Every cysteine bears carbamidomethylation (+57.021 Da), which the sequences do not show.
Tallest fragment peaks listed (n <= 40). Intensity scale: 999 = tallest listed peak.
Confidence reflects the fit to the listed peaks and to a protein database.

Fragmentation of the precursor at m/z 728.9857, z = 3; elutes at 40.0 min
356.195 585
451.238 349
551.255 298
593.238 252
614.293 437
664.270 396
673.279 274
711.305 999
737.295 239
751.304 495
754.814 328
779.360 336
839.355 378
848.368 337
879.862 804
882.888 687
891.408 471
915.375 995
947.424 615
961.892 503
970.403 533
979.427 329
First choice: NLQAWAGLM[Oxidation]GPDYNYFER, carrying an aluminium ion in place of three protons (+23.958 Da) at an undetermined site [outside chance, 35%]; another sequence or form [favoured, 65%]
Marked peaks: y5-NH3 (711.305), y15++ (915.375), y14++ (879.862), b3 (356.195), y16-H2O++ (970.403), y12++ (751.304), y6 (891.408), y4 (614.293), y3 (451.238), y16++ (979.427)

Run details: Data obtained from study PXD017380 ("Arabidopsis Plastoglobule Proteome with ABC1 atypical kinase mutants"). The origin of the sample is Arabidopsis thaliana. The sample: strain: Col-0; time: 2.5 weeks growth; medium: soil, 16 hour photoperiod. Digestion: trypsin. The data come from Q Exactive.